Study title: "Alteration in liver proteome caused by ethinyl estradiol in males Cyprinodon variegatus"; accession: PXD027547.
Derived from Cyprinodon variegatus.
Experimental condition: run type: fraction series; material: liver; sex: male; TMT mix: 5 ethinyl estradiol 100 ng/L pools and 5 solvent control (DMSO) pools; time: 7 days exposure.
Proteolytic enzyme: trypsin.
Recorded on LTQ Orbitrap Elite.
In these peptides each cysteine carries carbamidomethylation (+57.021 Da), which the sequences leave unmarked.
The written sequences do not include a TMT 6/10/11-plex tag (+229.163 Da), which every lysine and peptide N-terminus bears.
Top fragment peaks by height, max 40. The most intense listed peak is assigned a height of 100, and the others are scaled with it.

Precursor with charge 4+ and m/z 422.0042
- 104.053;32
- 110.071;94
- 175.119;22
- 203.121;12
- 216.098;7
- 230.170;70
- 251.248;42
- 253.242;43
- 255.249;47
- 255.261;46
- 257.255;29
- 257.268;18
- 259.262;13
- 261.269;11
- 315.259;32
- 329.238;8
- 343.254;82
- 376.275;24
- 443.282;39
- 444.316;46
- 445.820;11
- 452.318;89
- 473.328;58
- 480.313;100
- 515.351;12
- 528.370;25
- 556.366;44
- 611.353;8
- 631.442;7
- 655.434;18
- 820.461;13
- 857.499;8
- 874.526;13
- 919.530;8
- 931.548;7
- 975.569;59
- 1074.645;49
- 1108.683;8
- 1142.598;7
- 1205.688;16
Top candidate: LHMVTNEVKR, probability 99%
Calculated monoisotopic mass: 1683.9860 Da | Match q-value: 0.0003 | Protein: ATP synthase subunit b (A0A3Q2CIH7)
Labelled peaks: y1 at 175.119; y3 at 631.442; y5 at 874.526; y6 at 975.569; y7 at 1074.645; y8 at 1205.688; b1 at 343.254; b2 at 480.313; b3 at 611.353; y2-17 at 515.351; y5-17 at 857.499; a1 at 315.259; a2 at 452.318; internal TN at 216.098; imm. M at 104.053; imm. H at 110.071; whole tag at 230.170